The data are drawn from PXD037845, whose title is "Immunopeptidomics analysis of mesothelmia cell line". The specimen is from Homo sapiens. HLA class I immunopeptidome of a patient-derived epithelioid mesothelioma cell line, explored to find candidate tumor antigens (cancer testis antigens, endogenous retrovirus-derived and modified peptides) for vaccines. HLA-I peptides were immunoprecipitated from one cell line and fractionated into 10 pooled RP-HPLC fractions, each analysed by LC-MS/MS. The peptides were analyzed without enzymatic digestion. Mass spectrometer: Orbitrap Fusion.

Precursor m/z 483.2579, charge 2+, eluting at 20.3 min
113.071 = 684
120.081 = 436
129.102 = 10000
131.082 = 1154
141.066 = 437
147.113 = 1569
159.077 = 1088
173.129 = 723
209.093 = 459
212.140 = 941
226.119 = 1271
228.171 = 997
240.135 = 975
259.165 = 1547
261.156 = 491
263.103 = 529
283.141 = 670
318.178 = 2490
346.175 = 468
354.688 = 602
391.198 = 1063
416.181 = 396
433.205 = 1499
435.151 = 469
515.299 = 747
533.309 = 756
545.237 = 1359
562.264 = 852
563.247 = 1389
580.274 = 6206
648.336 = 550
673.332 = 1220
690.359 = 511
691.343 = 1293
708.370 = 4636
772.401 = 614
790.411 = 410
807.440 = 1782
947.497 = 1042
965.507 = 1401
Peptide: GTVKFDGNK
Probability correct: 0.99
Alternative assignments: none in contention
Modified residues: none | Elemental formula: C42H68N12O14 | Monoisotopic mass: 964.4978 Da | Error: +3.6 ppm | Matched intensity: 80% | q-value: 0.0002 | Species: Homo sapiens | Observed mass: 964.501 Da | Stretches of unproven order: G1-T2
Assigned peaks: 120.081 -> immonium F; 129.102 -> y1-H2O+; 131.082 -> a2+; 141.066 -> b2-H2O+; 147.113 -> y1+; 159.077 -> b2+; 228.171 -> internal VK; 240.135 -> b3-H2O+; 261.156 -> y2+; 263.103 -> internal FD; 318.178 -> y3+; 346.175 -> y6-NH3++; 354.688 -> y6++; 391.198 -> internal KFD; 416.181 -> y4-NH3+; 433.205 -> y4+; 515.299 -> b5-H2O+; 533.309 -> b5+; 562.264 -> y5-H2O+; 563.247 -> y5-NH3+; 580.274 -> y5+; 648.336 -> b6+; 690.359 -> y6-H2O+; 691.343 -> y6-NH3+; 708.370 -> y6+; 790.411 -> y7-NH3+; 807.440 -> y7+; 965.507 -> parent+